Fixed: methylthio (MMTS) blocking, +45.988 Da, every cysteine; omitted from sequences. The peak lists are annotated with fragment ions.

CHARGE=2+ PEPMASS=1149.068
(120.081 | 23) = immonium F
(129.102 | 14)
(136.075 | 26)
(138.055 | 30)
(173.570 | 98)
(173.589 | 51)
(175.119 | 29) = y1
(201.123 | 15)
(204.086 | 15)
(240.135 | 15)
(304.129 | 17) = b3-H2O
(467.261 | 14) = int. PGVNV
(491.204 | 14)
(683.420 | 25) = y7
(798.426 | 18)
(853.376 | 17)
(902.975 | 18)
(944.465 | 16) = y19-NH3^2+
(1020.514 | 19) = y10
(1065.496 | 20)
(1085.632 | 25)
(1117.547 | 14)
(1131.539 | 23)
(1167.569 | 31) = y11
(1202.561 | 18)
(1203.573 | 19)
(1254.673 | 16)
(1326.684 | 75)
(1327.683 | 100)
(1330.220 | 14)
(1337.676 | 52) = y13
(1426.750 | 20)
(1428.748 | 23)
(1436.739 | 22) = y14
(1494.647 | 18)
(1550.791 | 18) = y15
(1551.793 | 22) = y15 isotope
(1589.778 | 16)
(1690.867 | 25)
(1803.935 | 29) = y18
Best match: SSFATPGVNVGLFCSTPAVALGR [probable]
Mods: only the fixed ones | Molecular formula: C101H161N27O30S2 | Explained intensity: 30% | Backbone bonds with an ion: 8 of 22 | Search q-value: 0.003 | Source protein: Enoyl-CoA hydratase domain-containing protein 3, mitochondrial (Echdc3, Q9D7J9) | Organism: Mus musculus | Observed mass: 2296.121 Da | Residues the ladder does not order: S1-T5, P6-V8, G11-L12, C14-T16, P17-G22

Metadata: Origin (species): Mus musculus. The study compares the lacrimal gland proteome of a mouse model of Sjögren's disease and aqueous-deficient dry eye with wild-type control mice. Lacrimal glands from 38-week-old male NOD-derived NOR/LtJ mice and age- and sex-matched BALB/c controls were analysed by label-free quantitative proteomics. Peptides were produced with trypsin as the protease. Spectra were acquired by HCD fragmentation; the instrument was Orbitrap Fusion ETD.